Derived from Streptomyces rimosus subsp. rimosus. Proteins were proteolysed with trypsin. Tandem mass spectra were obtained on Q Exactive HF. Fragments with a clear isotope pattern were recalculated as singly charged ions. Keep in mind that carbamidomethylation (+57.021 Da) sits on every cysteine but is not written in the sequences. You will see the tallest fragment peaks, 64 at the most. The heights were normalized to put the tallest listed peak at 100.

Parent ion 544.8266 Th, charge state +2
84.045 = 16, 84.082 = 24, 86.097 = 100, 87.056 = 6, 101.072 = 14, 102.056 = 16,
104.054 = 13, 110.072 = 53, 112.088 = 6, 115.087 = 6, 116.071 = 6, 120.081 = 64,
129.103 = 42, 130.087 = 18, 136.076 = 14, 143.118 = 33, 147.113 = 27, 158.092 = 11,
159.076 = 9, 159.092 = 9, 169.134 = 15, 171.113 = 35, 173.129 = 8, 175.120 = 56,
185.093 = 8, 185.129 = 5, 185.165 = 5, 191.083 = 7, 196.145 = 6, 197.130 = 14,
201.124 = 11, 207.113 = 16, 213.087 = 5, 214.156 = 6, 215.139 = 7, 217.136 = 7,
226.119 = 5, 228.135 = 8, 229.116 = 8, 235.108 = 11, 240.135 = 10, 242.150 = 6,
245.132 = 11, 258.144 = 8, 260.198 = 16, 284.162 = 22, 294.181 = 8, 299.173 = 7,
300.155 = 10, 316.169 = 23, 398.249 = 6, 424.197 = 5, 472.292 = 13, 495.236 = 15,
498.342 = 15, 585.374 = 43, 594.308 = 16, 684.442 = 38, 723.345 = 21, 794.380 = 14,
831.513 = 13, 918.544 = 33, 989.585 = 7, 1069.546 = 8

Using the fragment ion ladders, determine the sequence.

Precursor: m/z 544.8266; charge: 2+; neutral mass: 1087.639 Da.

Reading from the C-terminal end, the y series starts at water plus a proton (19.018):
y1 175.120: +156.102 = R
y(n) 498.342: +323.222 = an unread stretch
y(n) 585.374: +87.032 = S
y(n) 684.442: +99.068 = V
y(n) 831.513: +147.071 = F
y(n) 918.544: +87.031 = S
y(n) 989.585: +71.041 = A
The gap from the last y ion to the whole peptide (MH+) is 99.06, which corresponds to V

From the N-terminus, the b series, with one proton (1.007) as its origin:
b2 171.113: +170.106 = maybe A + V, or G + L/I; order not shown
b3 258.144: +87.031 = S

From these steps alone: VASFVS<323.222>R.

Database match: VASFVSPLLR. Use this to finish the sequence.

PLL accounts for the 323.222 gap (calc. 323.221).
Calculated mass 1087.639 Da; observed 1087.639 Da.

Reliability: secure
Fragment annotation:
ion	m/z
imm(L/I)	86.097
imm(R-NH3)	112.088
imm(F)	120.081
a2	143.118
y1-NH3	158.092
AS internal	159.076
b2	171.113
y1	175.120
SP internal	185.093
SF-CO internal	207.113
SF internal	235.108
b3-H2O	240.135
b3	258.144
VSP internal	284.162
y4	498.342
y5	585.374
y6	684.442
y7	831.513
y8	918.544
y9	989.585